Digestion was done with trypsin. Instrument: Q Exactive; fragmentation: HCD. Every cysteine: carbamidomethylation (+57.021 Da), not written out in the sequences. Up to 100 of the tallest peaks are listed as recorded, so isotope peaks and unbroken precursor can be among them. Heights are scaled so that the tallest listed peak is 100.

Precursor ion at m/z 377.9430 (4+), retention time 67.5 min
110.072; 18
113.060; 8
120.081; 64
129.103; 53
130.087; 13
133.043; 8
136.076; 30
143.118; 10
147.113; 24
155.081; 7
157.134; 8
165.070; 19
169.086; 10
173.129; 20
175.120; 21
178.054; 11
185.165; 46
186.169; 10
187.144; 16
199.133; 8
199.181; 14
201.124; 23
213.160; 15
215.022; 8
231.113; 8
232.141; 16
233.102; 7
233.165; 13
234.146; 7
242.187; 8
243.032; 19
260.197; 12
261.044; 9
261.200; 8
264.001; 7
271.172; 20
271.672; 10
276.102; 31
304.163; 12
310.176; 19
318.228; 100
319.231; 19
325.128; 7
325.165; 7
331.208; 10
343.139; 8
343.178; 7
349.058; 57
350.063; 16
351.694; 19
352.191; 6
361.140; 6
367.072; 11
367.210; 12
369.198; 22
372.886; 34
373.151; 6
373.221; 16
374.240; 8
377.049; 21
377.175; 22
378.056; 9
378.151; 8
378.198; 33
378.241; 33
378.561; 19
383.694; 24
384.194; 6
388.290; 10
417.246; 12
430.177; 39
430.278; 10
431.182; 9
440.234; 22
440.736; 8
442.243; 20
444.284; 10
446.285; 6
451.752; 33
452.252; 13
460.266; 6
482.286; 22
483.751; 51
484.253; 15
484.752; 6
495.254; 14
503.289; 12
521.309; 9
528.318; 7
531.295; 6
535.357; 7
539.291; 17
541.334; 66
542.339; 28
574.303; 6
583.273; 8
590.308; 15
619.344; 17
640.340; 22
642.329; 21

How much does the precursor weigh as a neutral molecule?
Result 1507.743 Da; calc: (m/z − 1.00728) × 4.

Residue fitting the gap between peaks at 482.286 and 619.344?
That is a gap of 137.058, so it matches histidine (H) (residue mass 137.059).

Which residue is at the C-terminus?
Arginine, R.

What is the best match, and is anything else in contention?
M(ox)QPGISLM(ox)HLHGR
Confidence: 0.99

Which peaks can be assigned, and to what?
110.072	imm. H
175.120	y1
232.141	y2
276.102	b2
310.176	y5++
351.694	y6-CH4SO++
369.198	y3
373.151	b3
383.694	y6++
384.194	y6++ 13C
430.177	b4
431.182	b4 13C
440.234	y7++
440.736	y7++ 13C
451.752	y8-CH4SO++
452.252	y8-CH4SO++ 13C
482.286	y4
483.751	y8++
484.253	y8++ 13C
484.752	y8++ 13C2
619.344	y5

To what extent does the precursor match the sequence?
The error is +2.7 ppm, given a calculated m/z of 377.9420.